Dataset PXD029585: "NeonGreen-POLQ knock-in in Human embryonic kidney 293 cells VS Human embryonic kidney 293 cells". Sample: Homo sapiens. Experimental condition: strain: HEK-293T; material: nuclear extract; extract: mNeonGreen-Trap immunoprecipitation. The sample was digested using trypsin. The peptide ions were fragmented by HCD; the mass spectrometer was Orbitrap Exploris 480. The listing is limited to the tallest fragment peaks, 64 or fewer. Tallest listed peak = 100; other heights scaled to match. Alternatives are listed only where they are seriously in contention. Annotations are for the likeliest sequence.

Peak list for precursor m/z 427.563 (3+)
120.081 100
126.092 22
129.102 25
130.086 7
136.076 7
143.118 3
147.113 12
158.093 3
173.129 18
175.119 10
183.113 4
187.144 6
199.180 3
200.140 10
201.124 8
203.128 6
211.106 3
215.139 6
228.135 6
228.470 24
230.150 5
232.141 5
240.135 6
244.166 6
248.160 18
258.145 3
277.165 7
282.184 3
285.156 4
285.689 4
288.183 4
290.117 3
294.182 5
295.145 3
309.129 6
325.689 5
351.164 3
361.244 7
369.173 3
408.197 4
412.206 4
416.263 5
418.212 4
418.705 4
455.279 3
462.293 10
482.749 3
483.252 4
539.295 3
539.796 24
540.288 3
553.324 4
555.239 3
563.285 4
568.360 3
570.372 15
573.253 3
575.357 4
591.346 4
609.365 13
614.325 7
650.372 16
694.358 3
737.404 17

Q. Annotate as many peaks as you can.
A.
147.113 y1 +K
248.160 y2 +T
361.244 y3 +L
462.293 y4 +T
609.365 y5 +F
258.145 b2 +EK
573.253 b5 +EGE
129.102 y1-H2O
130.086 y1-NH3
591.346 y5-H2O
240.135 b2-H2O
369.173 b3-H2O
555.239 b5-H2O
230.150 a2
120.081 immonium F

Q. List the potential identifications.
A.
1. EKEGEVFTLTK (confident, 99%)

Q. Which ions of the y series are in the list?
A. y1, y2, y3, y4 and y5.

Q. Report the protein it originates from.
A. Centrosomal protein of 290 kDa (CEP290, O15078), residues 1931 to 1941.